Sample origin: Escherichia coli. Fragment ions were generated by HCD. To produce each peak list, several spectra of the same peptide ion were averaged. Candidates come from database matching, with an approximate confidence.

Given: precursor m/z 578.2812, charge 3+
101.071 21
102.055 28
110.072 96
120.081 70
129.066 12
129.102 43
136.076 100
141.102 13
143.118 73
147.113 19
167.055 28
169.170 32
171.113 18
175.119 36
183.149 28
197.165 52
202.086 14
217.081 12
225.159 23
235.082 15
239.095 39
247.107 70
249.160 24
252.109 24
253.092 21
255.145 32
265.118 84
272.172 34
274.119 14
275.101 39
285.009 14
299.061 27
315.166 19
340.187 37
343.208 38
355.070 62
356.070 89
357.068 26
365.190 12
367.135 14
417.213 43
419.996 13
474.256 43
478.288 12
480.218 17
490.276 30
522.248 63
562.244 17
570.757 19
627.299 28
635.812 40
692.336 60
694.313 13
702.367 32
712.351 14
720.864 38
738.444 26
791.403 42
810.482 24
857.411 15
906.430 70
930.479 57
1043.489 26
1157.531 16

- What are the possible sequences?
  EYGIINHDVDSFAPR
Est. probability: 99%

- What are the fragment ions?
  a1 102.055, immonium H 110.072, immonium F 120.081, immonium Y 136.076, int(GI-CO) 143.118, int(GI) 171.113, y1 175.119, int(NH) 252.109, int(HD) 253.092, y2-NH3 255.145, a2 265.118, y2 272.172, b2-H2O 275.101, y3 343.208, int(INH) 365.190, int(NHD) 367.135, int(INHD) 480.218, y4 490.276, y9 2+ 522.248, y10-NH3 2+ 570.757, y11-NH3 2+ 627.299, y11 2+ 635.812, y6 692.336, y13-NH3 2+ 712.351, y13 2+ 720.864, y7 791.403, y8 906.430, y9 1043.489, y10 1157.531

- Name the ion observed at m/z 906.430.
  Ion: y8. m/z: 906.430. Corresponds to the last 8 residues (DVDSFAPR), charge 1+.